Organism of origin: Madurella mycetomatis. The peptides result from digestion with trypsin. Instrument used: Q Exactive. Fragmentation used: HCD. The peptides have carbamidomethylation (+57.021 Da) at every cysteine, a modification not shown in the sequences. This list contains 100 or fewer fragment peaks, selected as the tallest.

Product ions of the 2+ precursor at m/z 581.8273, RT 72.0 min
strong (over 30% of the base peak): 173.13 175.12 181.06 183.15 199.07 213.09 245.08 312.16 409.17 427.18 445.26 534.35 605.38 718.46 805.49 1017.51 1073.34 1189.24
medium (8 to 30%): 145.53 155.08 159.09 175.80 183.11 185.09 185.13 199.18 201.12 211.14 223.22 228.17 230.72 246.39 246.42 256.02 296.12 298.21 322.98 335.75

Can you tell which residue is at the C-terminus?
R, that is, arginine.

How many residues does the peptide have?
It contains 10 residues.

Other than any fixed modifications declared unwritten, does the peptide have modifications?
None.

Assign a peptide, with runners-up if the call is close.
EDISLAIVFR (confidence 0.99)

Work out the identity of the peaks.
805.49 y7; 245.08 b2; 175.12 y1; 605.38 y5; 427.18 b4-H2O; 718.46 y6; 298.21 int(LAI)

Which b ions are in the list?
b2.

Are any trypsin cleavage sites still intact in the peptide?
The peptide contains none.

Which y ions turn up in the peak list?
y1, y5, y6 and y7.

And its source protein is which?
DNA-directed RNA polymerase subunit beta (MMYC01_203892, A0A175WB27), residues 325 to 334.